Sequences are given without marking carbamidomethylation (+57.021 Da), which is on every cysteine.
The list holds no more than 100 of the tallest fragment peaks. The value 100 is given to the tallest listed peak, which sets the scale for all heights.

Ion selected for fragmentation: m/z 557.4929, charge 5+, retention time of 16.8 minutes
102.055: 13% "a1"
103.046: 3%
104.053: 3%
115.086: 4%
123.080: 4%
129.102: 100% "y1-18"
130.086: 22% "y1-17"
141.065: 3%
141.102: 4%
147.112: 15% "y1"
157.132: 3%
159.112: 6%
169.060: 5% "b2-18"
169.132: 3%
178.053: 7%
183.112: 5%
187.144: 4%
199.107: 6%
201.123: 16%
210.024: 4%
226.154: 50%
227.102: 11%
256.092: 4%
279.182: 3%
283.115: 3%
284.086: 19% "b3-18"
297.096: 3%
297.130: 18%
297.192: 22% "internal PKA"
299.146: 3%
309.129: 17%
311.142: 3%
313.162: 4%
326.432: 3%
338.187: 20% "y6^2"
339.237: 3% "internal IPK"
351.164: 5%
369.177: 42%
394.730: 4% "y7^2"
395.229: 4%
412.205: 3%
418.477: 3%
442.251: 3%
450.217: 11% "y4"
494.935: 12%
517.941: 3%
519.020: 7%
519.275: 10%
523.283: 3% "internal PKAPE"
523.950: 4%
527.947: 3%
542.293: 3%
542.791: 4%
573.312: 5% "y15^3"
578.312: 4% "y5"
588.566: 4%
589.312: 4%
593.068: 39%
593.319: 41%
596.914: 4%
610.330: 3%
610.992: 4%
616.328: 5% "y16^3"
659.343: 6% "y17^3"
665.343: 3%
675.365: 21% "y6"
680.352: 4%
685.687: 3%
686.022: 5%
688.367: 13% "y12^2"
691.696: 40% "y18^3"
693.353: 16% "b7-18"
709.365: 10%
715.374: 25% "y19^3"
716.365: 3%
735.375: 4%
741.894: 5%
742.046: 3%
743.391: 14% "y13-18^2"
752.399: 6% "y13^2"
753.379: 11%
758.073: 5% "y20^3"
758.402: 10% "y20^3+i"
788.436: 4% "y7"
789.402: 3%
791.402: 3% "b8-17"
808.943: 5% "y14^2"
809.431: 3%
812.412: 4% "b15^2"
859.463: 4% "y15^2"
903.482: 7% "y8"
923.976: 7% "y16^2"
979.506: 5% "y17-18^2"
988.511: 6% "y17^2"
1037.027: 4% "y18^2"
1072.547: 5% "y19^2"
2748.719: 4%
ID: EGDIPKAPEETIQSKKEDLPKSSEK
Estimated confidence: very high
Mods: none
Theoretical neutral mass: 2782.4236 Da
Precursor mass error: +1.6 ppm
Share of listed intensity explained: 50%
Protein's organism: Homo sapiens
Order taken from the database: E1-P5, S14-K15, K16-E17, S22-E24

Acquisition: The origin of the sample is Homo sapiens. Recorded for this sample: material: ejaculated spermatozoa. The peptides result from digestion with trypsin. The experiment used HCD for fragmentation.